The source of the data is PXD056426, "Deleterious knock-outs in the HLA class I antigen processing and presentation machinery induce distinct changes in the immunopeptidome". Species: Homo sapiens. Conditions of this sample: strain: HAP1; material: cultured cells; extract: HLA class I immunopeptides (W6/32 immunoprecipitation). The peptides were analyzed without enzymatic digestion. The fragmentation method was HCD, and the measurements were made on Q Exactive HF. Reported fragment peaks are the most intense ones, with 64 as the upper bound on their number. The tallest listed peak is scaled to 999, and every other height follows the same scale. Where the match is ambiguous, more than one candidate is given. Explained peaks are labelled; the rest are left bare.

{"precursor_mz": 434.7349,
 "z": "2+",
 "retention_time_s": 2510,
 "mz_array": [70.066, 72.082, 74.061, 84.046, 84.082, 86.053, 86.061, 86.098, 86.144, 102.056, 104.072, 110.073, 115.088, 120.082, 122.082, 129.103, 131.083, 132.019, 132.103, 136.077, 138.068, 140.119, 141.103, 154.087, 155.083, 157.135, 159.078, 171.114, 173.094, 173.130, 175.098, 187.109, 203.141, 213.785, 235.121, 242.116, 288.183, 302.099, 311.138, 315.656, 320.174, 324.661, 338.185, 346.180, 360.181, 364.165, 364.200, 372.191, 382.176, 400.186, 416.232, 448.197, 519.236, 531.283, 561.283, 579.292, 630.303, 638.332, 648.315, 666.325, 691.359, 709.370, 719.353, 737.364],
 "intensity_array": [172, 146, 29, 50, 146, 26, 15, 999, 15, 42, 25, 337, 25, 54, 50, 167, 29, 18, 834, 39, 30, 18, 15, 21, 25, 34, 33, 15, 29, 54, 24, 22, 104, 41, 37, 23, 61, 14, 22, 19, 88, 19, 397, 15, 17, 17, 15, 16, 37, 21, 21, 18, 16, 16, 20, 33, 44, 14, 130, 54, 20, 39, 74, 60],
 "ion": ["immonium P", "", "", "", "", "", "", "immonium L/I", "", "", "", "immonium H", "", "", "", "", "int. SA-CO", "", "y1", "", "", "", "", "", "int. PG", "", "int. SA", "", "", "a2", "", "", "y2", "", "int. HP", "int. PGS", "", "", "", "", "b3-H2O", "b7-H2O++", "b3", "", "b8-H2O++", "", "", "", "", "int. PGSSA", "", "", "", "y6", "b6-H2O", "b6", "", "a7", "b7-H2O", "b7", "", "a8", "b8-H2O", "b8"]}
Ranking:
#1 SLHPGSSAL - 99%
Modifications: none; Theoretical neutral mass: 867.4450 Da; Mass error: +11.7 ppm; Explained intensity: 72%; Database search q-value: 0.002; Source protein: Branched-chain-amino-acid aminotransferase, cytosolic (BCAT1, P54687); Location: 80-88; Order not shown by the fragments: S1-H3, P4-S6